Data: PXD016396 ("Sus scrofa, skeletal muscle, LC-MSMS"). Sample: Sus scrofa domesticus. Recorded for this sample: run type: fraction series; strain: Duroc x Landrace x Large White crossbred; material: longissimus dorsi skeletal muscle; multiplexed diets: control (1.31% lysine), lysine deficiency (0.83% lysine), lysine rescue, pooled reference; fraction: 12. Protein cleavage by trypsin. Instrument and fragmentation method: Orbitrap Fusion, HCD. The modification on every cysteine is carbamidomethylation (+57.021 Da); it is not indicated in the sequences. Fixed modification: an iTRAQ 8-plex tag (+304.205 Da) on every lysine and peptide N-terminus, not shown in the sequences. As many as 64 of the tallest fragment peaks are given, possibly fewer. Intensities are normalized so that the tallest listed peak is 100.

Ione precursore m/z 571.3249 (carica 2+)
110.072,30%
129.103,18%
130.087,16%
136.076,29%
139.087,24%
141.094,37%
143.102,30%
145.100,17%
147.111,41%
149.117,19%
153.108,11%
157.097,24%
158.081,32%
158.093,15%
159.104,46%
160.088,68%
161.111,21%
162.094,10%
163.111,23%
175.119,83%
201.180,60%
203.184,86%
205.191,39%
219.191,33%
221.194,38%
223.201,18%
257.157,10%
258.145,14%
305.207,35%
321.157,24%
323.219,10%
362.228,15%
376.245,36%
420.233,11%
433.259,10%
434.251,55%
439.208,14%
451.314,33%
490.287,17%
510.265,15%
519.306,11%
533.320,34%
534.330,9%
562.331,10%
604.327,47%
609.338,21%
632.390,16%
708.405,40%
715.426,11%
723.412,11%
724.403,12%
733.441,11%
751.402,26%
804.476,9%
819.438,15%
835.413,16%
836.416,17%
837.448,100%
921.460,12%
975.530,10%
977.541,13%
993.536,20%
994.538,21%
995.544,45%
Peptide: EVVTAYR
Posterior probability: 99%
PTMs: only the fixed ones
Molecular formula: C44[13C]7H84N13[15N]O15
Calculated mass: 1140.6446 Da
Backbone bonds with an ion: 6 of 6
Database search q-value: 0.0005
Peptide ends: one end was not made by the enzyme
Ions assigned: 136.076 (Y immonium), 158.093 (y1-NH3), 175.119 (y1), 321.157 (y2-NH3), 434.251 (b1), 510.265 (y4), 533.320 (b2), 562.331 (parent-H2O²⁺), 609.338 (y5), 632.390 (b3), 708.405 (y6), 715.426 (b4-H2O), 733.441 (b4), 804.476 (b5)